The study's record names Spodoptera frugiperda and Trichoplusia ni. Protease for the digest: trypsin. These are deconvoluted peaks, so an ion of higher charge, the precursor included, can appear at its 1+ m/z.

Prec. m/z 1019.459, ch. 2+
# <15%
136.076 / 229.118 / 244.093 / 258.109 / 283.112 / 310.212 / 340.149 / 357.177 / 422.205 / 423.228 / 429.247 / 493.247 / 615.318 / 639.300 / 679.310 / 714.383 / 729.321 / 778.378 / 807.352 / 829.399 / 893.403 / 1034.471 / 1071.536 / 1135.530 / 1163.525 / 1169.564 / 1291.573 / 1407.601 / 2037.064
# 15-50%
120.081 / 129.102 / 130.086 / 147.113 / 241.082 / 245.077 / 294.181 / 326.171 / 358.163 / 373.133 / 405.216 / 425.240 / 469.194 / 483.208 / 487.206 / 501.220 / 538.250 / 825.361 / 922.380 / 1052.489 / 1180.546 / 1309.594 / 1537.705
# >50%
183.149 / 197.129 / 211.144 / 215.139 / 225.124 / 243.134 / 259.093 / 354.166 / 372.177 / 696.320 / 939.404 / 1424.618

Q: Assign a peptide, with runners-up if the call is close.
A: ELEELDEQINEGTDEFK
Match probability: 99%

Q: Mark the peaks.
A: 120.081 immonium F; 129.102 y1-H2O; 130.086 y1-NH3; 147.113 y1; 215.139 a2; 225.124 b2-H2O; 229.118 int. LD; 241.082 int. EE-H2O; 243.134 b2; 244.093 int. NE; 245.077 int. DE; 258.109 int. EQ; 259.093 int. EE; 294.181 y2; 340.149 int. ELD-H2O; 354.166 b3-H2O; 357.177 int. INE; 358.163 int. ELD; 372.177 b3; 373.133 int. DEQ; 405.216 y3-H2O; 423.228 y3; 483.208 b4-H2O; 487.206 int. EELD; 501.220 b4; 538.250 y4; 639.300 y5; 696.320 y6; 807.352 y7-H2O; 825.361 y7; 922.380 y8-NH3; 939.404 y8; 1034.471 y9-H2O; 1052.489 y9; 1163.525 y10-NH3; 1180.546 y10; 1291.573 y11-H2O; 1309.594 y11; 1407.601 y12-NH3; 1424.618 y12; 1537.705 y13